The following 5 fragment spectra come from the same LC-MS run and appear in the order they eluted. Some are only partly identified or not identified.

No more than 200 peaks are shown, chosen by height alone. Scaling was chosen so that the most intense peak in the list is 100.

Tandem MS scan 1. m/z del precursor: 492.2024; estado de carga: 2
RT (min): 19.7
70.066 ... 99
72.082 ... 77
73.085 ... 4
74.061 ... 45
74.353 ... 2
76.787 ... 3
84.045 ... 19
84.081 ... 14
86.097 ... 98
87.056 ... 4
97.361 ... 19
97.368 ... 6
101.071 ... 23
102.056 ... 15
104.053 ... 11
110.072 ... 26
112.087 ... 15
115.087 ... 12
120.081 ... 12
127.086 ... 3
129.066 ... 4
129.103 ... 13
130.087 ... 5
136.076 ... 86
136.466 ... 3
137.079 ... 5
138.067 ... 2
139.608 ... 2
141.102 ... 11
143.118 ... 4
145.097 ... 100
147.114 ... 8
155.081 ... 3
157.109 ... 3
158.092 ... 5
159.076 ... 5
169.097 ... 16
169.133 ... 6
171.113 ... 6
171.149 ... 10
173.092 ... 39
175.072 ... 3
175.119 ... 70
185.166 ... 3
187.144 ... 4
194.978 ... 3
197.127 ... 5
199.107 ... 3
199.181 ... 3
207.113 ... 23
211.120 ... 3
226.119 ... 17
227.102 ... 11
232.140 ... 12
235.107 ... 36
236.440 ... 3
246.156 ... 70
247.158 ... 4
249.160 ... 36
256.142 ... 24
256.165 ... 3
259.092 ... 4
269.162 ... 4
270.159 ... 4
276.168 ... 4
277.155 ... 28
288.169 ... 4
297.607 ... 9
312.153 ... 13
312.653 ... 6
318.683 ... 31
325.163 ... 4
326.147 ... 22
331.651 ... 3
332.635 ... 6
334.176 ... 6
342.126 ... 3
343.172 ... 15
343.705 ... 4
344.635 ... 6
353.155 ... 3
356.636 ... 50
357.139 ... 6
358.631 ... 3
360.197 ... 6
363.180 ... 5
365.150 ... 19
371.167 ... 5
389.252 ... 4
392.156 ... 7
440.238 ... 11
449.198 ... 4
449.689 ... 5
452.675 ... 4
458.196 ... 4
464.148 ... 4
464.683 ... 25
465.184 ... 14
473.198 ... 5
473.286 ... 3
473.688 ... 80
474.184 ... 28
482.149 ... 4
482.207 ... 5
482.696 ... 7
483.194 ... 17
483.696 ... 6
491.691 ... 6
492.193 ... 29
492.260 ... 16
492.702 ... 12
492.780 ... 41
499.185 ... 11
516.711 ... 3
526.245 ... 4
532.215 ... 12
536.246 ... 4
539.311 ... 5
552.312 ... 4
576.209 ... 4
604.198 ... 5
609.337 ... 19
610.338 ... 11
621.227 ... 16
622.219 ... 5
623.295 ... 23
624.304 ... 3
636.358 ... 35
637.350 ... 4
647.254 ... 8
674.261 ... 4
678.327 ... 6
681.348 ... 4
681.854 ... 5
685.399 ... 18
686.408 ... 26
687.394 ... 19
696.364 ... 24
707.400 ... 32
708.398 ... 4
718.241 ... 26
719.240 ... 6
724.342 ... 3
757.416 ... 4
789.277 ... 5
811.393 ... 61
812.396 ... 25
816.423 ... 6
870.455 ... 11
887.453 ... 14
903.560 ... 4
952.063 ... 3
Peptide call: no peptide assigned

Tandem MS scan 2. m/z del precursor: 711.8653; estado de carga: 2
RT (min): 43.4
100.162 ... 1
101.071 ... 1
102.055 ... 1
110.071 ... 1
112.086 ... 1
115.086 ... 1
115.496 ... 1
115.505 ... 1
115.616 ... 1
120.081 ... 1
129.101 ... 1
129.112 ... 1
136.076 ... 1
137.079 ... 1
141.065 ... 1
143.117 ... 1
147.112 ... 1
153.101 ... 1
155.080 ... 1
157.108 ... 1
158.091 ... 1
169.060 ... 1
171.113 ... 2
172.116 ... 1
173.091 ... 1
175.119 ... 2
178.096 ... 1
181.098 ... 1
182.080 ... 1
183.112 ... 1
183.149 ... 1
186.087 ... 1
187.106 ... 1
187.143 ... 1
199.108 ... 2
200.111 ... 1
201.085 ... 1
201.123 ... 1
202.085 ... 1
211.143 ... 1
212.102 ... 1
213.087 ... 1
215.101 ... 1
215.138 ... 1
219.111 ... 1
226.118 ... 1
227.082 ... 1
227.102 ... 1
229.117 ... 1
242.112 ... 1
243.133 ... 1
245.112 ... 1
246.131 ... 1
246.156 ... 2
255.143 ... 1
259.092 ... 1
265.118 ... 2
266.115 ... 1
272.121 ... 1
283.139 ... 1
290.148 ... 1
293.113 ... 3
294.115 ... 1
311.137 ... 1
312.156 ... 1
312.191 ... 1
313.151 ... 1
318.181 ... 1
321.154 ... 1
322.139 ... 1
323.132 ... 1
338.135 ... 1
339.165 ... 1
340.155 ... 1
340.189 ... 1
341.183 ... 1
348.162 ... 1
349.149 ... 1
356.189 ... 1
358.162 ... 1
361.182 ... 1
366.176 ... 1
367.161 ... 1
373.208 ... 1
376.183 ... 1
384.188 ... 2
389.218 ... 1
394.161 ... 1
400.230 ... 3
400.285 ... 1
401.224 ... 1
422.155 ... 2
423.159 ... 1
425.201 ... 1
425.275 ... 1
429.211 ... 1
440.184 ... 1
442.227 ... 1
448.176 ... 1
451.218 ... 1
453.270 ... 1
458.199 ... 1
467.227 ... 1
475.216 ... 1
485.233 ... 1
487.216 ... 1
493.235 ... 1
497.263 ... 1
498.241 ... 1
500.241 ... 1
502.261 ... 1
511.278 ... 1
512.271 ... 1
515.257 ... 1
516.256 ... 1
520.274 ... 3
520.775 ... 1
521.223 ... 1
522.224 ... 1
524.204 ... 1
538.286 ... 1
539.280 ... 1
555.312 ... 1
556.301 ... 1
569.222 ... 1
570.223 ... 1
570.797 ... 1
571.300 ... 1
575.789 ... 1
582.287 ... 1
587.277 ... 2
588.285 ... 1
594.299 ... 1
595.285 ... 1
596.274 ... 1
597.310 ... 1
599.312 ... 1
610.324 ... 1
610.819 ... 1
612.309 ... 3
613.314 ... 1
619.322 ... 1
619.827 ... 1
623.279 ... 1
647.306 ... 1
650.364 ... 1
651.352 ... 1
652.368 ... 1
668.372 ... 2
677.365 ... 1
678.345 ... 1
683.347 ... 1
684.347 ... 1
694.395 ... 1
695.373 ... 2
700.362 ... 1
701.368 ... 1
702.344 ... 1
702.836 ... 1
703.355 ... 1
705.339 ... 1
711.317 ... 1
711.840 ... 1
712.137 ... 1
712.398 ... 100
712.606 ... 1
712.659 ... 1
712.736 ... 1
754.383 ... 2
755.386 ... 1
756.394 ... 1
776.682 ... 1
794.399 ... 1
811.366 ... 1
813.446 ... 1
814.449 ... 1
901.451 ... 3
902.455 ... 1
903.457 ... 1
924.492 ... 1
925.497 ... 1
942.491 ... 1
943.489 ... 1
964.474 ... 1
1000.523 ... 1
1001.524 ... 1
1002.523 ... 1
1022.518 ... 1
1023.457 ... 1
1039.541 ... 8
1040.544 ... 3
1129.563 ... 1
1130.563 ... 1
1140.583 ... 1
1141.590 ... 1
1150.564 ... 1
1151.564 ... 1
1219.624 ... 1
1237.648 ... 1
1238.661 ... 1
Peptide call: none found

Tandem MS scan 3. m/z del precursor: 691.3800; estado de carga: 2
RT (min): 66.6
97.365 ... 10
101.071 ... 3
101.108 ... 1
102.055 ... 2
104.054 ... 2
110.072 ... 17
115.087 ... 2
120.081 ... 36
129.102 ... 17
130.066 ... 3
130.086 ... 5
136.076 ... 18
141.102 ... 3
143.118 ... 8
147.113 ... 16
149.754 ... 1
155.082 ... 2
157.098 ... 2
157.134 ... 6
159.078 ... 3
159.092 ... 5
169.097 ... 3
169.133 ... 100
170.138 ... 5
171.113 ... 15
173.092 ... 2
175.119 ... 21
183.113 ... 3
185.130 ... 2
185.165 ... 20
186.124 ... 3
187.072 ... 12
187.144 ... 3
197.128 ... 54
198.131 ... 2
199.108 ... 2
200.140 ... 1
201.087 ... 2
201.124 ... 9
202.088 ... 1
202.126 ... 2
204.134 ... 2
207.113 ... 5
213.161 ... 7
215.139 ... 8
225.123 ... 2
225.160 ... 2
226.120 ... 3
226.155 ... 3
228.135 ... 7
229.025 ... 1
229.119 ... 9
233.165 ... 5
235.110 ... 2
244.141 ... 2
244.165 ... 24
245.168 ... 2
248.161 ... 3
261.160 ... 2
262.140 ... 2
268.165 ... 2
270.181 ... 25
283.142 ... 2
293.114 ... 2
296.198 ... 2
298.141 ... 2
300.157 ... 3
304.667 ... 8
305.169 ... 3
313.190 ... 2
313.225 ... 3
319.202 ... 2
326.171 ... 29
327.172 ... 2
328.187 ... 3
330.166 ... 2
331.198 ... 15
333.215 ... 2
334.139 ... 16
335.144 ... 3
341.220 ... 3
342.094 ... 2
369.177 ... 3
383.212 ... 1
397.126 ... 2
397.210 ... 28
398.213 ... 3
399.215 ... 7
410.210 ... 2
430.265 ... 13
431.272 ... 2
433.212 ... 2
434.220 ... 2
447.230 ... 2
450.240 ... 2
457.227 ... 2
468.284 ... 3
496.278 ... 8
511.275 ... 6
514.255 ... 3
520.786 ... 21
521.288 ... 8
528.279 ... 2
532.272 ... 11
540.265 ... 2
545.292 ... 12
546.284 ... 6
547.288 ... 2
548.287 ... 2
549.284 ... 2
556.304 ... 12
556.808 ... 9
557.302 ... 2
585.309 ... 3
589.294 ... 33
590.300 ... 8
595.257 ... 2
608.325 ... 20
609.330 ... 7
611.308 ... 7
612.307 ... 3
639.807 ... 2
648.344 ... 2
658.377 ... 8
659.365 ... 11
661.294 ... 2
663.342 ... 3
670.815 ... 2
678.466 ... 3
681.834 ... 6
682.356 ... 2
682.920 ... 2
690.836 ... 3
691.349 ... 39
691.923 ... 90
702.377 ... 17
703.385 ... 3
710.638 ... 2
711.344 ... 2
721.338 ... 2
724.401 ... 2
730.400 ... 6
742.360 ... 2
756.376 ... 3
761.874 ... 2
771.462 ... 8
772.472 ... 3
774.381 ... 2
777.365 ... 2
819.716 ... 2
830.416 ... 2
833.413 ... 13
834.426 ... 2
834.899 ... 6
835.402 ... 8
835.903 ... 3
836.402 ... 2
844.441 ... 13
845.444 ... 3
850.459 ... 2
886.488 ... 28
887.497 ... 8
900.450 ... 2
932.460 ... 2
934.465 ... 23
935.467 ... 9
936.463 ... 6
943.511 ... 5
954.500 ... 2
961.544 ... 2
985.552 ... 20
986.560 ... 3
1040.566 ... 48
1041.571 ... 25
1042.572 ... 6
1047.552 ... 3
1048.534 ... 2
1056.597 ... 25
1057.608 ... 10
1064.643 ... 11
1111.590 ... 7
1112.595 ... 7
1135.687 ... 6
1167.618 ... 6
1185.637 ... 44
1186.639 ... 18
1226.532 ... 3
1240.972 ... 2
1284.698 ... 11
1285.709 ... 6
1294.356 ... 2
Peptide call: not identified
A peptide near this m/z would explain some peaks: GEFLTMLGPSGSGK/2 at m/z 690.84, with y1 = 147.113 | b2 = 187.072 | y2 = 204.134 | b3 = 334.139 | y6 = 532.272 | y7 = 589.294 | y8 = 702.377 | y9 = 833.413 | y10 = 934.465 | y11 = 1047.552

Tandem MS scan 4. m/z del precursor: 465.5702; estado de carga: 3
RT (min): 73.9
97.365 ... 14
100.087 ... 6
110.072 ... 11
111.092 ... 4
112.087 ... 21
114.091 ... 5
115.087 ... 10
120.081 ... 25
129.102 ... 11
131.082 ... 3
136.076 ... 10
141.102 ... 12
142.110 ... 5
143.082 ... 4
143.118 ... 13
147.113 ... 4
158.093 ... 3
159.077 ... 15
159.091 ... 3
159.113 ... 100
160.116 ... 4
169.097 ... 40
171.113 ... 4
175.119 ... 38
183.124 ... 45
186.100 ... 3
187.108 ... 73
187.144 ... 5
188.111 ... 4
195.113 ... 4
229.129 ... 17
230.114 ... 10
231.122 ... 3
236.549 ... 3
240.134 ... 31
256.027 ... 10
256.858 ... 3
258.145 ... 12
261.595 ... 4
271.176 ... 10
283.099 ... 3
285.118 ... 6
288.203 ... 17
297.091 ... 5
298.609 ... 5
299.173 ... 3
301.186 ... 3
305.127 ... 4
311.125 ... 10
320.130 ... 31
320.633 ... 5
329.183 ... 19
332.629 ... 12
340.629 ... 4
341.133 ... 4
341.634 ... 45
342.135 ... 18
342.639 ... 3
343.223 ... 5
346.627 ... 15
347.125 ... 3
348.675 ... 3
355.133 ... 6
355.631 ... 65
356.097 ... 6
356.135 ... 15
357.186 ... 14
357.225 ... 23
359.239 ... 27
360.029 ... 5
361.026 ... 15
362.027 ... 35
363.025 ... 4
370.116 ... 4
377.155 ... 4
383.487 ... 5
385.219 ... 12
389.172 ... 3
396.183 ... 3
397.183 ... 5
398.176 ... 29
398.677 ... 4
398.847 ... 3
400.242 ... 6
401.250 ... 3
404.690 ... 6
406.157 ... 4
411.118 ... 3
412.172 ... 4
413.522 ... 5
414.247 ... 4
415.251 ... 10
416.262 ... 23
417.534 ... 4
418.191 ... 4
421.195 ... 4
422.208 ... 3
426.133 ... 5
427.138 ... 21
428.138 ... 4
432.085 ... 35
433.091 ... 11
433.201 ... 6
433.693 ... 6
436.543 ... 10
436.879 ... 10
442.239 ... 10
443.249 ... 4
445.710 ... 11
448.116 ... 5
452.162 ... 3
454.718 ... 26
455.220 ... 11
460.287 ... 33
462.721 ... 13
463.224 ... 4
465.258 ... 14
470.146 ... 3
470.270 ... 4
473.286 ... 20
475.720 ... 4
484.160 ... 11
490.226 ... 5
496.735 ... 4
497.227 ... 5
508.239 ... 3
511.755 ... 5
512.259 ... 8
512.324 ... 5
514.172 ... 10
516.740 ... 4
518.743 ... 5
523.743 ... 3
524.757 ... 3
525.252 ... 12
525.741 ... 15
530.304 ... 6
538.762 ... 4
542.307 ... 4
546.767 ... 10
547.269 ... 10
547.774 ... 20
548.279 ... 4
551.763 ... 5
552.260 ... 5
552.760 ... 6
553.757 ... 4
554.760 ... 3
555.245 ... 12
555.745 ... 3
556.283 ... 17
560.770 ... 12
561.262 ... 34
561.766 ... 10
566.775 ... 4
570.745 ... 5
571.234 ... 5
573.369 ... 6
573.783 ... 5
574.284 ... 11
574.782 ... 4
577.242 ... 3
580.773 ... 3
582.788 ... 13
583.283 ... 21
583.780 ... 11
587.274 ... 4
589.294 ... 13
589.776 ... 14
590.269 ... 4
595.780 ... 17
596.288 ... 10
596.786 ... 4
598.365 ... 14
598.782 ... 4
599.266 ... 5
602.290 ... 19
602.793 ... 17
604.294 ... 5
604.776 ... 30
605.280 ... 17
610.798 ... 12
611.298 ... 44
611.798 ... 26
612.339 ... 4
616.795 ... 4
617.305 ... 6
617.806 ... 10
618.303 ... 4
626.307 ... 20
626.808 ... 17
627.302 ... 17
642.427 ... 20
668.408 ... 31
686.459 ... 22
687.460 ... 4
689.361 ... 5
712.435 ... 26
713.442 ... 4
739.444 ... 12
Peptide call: no reliable match

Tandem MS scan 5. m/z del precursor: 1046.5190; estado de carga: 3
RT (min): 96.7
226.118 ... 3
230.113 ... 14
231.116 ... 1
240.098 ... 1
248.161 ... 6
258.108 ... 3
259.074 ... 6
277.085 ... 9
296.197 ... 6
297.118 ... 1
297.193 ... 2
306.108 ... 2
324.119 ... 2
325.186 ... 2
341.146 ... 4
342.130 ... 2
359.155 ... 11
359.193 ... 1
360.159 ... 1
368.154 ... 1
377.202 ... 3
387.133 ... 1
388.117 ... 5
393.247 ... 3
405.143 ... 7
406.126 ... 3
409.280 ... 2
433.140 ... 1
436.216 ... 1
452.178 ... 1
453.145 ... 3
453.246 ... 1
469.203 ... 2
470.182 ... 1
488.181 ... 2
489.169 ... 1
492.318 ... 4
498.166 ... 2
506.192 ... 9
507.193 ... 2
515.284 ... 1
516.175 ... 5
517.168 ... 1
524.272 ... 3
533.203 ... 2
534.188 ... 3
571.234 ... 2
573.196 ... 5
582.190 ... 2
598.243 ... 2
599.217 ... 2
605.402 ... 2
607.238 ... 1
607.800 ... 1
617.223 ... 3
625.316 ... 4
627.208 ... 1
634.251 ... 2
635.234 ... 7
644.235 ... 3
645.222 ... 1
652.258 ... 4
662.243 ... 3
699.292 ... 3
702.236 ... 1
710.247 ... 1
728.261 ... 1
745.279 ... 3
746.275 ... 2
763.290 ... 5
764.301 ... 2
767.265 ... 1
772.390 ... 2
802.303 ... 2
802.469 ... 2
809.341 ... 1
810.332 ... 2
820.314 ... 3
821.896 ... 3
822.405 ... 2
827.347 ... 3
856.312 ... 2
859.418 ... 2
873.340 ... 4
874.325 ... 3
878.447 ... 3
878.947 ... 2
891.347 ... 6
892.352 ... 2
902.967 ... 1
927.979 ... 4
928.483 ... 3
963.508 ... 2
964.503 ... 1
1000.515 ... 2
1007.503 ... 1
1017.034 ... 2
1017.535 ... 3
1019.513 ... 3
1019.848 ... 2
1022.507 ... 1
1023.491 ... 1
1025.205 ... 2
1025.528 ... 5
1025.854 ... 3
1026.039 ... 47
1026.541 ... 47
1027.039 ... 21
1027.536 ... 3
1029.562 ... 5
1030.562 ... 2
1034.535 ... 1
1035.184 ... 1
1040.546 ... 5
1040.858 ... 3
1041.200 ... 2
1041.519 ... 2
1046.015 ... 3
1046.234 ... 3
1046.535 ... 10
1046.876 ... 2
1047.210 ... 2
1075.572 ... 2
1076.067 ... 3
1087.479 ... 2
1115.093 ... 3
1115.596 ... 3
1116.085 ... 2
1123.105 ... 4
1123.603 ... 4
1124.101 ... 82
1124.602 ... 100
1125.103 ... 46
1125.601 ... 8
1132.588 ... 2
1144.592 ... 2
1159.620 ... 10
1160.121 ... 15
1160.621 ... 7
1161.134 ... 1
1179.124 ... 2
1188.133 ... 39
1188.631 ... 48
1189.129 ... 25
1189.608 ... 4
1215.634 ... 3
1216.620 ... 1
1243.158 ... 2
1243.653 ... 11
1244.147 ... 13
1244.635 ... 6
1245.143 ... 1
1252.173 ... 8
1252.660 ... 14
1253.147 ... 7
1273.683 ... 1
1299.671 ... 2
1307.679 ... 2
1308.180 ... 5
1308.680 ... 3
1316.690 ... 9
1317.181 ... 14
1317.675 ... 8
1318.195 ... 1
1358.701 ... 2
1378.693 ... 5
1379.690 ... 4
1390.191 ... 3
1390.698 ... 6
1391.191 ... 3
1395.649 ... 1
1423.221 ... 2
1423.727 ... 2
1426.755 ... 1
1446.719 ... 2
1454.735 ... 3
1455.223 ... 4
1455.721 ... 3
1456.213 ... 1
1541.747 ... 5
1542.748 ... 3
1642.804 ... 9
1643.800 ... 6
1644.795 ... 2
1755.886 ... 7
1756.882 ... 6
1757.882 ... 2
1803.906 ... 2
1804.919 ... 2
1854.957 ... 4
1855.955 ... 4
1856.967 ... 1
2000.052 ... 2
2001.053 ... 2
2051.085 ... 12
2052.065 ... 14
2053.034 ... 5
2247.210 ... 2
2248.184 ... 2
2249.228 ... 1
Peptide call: unassigned

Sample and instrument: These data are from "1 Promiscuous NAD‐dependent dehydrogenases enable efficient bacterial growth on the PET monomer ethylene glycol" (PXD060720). Taxonomy: Paracoccus denitrificans SD1. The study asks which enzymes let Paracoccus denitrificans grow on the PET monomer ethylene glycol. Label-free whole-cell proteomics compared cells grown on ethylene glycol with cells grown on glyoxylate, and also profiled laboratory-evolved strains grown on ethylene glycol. The sample: material: cells. Enzyme: trypsin. Acquisition: HCD on Orbitrap Exploris 480.